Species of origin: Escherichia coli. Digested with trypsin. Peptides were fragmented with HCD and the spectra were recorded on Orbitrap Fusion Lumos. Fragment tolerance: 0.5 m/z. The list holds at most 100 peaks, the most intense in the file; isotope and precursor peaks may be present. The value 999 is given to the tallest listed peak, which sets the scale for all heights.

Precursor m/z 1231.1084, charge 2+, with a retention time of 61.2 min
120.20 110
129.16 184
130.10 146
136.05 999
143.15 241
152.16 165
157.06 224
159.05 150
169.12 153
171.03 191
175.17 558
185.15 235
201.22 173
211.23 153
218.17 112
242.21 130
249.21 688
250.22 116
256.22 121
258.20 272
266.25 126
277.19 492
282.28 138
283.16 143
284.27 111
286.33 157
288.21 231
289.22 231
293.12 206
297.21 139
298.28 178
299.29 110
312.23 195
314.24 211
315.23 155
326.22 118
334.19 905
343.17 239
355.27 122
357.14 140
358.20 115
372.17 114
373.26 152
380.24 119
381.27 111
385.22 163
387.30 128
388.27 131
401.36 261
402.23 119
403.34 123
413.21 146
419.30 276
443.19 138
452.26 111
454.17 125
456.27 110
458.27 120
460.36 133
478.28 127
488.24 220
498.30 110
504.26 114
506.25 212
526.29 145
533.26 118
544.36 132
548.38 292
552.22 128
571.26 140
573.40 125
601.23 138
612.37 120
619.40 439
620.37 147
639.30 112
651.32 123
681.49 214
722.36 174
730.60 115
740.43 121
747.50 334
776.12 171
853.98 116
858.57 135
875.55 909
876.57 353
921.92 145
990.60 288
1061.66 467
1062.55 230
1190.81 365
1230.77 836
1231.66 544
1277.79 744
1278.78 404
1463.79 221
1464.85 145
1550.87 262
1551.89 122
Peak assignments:
| m/z | ion |
|---|---|
| 175.17 | y1 |
| 288.21 | y2 |
| 401.36 | y3 |
| 548.38 | y4 |
| 747.50 | y6 |
| 875.55 | y7 |
| 990.60 | y8 |
| 1061.66 | y9 |
| 1190.81 | y10 |
| 1277.79 | y11 |
| 1463.79 | y12 |
| 1550.87 | y13 |
| 776.12 | y13^2 |
| 277.19 | b2 |
| 334.19 | b3 |
| 504.26 | b5 |
| 858.57 | y7-NH3 |
| 249.21 | a2 |
| 419.30 | a4 |
| 619.40 | y5 or b6 |
| 921.92 | y15^2 or b16^2 |
| 120.20 | Imm-F |
| 159.05 | Imm-W |
| 876.57 | y7+i |
| 1062.55 | y9+i |
| 1278.78 | y11+i |
| 1464.85 | y12+i |
| 1551.89 | y13+i |
Peptide: YLGIGDYESWSEADKQAFLIR (0.99)
Precursor error: +2.5 ppm; Cleavages seen: 15 of 20; Species: Escherichia coli